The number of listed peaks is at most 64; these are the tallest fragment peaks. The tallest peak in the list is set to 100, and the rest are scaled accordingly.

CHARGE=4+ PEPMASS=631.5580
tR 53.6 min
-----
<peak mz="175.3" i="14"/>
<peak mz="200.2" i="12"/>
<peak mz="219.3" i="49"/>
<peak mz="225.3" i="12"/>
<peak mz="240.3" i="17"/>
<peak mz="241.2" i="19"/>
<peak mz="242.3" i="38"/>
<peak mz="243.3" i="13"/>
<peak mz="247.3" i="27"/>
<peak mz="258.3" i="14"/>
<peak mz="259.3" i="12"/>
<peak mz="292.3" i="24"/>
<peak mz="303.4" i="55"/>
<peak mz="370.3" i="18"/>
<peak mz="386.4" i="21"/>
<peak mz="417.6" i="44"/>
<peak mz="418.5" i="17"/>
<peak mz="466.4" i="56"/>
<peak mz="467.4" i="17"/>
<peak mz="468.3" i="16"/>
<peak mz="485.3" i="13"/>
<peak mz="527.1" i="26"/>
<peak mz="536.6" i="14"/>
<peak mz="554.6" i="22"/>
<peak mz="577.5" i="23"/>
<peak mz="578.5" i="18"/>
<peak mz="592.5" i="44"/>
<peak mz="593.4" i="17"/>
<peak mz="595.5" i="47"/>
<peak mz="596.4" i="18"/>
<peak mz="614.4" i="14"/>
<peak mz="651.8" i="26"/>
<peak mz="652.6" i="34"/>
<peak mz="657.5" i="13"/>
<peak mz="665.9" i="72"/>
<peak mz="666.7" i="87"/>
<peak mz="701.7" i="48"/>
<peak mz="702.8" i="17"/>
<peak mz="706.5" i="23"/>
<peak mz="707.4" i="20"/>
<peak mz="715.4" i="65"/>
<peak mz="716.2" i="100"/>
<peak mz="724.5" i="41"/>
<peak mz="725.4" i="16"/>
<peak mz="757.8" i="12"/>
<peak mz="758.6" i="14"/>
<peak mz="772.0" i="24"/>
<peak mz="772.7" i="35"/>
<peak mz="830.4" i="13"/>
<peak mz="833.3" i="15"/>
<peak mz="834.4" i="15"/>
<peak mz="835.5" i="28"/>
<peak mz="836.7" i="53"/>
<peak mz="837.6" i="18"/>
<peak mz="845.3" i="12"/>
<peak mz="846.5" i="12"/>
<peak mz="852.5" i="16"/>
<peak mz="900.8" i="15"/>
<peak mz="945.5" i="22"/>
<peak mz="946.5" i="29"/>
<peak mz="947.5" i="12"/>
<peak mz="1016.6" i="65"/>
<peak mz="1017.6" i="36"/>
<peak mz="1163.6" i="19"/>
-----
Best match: LQQFFNHHMFVLEQEEYK(+27.99)K (prob. 0.90)
Mods: formylation on K18; Molecular formula: C117H167N29O32S; Bonds covered: 12 of 18; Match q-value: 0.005; Order taken from the database: L1-Q2, F4-H8, K18-K19
Annotation: 665.9 is b10 2+; 715.4 is b11 2+; 466.4 is y3; 303.4 is y2; 836.7 is b13 2+; 595.5 is y4; 592.5 is b9 2+; 724.5 is y5; 242.3 is b2; 835.5 is y6-NH3; 527.1 is b8 2+; 772.0 is b12 2+; 577.5 is y4-H2O; 706.5 is y5-H2O or b11-H2O 2+; 596.4 is y4 isotope; 370.3 is b3; 467.4 is y3 isotope; 725.4 is y5 isotope; 852.5 is y6; 900.8 is b14 2+; 225.3 is b2-NH3

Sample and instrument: Material from Homo sapiens was analysed. The sample: material: skeletal muscle biopsy; clinical group: healthy (no neuromuscular disorder); extract: whole tissue protein lysate, tryptic digest. The proteins were cleaved with trypsin. Setup: Orbitrap Fusion Lumos, HCD. Low-resolution MS/MS; allow 0.5 m/z on fragment masses.